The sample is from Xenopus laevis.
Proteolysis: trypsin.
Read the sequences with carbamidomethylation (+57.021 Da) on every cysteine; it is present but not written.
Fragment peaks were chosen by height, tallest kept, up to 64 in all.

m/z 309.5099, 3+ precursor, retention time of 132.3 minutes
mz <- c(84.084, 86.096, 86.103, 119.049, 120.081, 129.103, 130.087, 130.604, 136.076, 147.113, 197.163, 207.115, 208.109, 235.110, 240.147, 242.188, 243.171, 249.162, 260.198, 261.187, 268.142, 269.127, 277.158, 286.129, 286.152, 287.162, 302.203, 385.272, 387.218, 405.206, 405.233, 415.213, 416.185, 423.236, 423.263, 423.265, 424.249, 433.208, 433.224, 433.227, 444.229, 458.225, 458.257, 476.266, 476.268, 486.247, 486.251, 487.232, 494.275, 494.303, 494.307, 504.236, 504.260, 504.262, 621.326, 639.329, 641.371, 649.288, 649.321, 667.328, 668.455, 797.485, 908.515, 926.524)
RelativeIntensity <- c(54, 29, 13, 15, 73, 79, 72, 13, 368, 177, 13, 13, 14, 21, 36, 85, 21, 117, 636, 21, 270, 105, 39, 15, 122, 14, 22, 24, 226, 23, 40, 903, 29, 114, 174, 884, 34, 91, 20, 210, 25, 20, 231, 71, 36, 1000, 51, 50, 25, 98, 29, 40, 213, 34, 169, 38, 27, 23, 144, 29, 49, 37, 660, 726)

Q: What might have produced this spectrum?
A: ERFAYLK (prob. 0.99)

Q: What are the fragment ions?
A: b4-H2O 486.247, b3-H2O 415.213, precursor 926.524, y2 260.198, immonium Y 136.076, b2-H2O 268.142, b4 504.260, y1 147.113, y3 423.263, b5-H2O 649.321, b2 286.152, YL-CO internal 249.162, b2-NH3 269.127, y4 494.303, y2-H2O 242.188, y1-H2O 129.103, immonium F 120.081, y1-NH3 130.087, a4 476.266, immonium K-NH3 84.084, b4-NH3 487.232, a3 405.233, YL internal 277.158, a5 639.329, y6 797.485, b5 667.328, immonium L/I 86.096, y5 641.371, y2-NH3 243.171, AY internal 235.110, b3 433.224, b3-H2O^2+ 208.109, AY-CO internal 207.115, y2^2+ 130.604

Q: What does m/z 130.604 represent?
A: The peak at m/z 130.604 is y2^2+: the last 2 residues (LK), charge 2+.

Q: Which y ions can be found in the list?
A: y1, y2, y3, y4, y5 and y6.

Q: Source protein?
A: Albumin A (alb-a, P08759), residues 405 to 411 (other genes whose proteins hold it: 3).

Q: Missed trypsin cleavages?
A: Missed sites: 1, after R2.